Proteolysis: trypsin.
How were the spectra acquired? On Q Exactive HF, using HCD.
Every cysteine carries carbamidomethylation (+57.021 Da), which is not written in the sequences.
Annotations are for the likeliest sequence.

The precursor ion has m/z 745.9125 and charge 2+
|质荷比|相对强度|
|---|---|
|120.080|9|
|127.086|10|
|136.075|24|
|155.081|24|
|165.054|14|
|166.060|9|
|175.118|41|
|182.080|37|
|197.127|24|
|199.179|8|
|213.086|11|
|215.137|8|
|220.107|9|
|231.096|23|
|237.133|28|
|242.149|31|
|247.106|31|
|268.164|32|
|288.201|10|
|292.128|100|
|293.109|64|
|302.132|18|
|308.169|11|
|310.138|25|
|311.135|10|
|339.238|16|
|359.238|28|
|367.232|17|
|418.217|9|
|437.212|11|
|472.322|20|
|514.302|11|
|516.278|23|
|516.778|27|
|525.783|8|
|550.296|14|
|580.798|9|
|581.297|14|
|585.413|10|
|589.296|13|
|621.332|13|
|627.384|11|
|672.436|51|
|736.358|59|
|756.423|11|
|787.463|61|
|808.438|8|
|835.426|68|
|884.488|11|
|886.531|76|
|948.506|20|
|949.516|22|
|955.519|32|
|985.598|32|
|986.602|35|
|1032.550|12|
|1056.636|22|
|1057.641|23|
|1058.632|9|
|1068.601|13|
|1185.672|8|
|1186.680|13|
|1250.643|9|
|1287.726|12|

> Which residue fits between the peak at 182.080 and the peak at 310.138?
The residue matching the gap of 128.058 is glutamine (Q), residue mass 128.059.

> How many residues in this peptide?
Residue count: 13.

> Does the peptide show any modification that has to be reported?
The answer is no.

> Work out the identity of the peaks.
y1 182.08; y2 310.14; b2 155.08; b3 268.16; b4 367.23; b5 514.30; b6 627.38; b7 756.42; b8 884.49; b9 955.52; b10 1068.60; y2-H2O 292.13; y2-NH3 293.11; a2 127.09; a4 339.24; Imm-F 120.08; Imm-Y 136.08

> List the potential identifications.
GPLVFLEQALIQY
Probability: 0.99

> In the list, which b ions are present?
b2, b3, b4, b5, b6, b7, b8, b9 and b10.

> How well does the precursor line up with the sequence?
The deviation from the calculated m/z of 745.9163 is -5.1 ppm.

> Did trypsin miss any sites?
Zero.

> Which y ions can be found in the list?
y1 and y2.